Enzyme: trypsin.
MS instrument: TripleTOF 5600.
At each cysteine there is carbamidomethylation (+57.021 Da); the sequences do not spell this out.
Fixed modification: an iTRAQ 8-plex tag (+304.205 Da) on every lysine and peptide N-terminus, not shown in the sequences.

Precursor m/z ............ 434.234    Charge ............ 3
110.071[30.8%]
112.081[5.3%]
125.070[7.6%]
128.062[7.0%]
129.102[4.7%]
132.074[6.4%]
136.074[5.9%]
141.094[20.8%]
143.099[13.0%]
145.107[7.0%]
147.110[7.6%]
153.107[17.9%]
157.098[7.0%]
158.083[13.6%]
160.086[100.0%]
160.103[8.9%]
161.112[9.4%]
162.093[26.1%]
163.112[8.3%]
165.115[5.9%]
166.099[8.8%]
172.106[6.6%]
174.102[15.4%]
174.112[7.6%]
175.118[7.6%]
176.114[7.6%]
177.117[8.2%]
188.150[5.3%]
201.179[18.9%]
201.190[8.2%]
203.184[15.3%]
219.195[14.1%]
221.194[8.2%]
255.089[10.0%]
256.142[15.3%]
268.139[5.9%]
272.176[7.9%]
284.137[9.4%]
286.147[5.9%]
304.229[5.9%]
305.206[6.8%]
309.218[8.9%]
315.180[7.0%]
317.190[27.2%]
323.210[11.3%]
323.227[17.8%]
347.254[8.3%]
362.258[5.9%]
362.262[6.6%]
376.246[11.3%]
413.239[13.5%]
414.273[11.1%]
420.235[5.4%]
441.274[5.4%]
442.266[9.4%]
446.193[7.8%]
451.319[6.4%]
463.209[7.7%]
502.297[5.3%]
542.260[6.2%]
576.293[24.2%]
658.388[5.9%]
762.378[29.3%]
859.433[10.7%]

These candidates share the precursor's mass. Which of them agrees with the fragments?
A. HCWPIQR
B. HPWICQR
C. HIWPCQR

B, namely HPWICQR. Matched b and y ions by option: 3 for A, 6 for B and 4 for C.

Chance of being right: 98%
Marked peaks:
H immonium: 110.07
y1: 175.12
y2-NH3: 286.15
a1: 414.27
b1: 442.27
y3: 463.21
y4: 576.29
y5: 762.38
y6: 859.43